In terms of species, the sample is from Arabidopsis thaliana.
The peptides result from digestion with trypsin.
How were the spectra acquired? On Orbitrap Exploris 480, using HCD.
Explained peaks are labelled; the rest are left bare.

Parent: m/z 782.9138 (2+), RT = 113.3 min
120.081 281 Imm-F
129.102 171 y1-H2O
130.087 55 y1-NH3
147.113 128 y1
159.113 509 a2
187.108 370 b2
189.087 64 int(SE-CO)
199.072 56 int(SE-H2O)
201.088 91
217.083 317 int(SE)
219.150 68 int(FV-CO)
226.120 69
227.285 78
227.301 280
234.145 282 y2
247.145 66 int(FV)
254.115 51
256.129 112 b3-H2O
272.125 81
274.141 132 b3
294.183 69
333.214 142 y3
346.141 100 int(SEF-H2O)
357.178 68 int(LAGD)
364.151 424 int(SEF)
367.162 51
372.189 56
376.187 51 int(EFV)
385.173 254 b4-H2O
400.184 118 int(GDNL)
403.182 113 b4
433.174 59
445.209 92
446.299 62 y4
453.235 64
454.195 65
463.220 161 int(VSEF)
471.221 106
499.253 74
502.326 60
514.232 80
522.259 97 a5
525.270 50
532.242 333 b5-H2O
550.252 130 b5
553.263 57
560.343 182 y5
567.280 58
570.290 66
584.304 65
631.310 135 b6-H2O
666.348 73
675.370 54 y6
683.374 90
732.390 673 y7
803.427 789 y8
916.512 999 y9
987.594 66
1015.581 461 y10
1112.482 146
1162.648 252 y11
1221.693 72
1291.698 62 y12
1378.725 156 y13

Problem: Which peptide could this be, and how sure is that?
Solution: SVSEFVLAGDNLVSK
Assignment confidence: almost certain

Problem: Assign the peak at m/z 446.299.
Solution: The ion at m/z 446.299 is y4, corresponding to the last 4 residues (LVSK), charge 1+.

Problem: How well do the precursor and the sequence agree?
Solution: The calculated m/z is 782.9145, so the error is -0.9 ppm.

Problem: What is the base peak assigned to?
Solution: The signal at m/z 916.512 is annotated y9: the last 9 residues (LAGDNLVSK), charge 1+.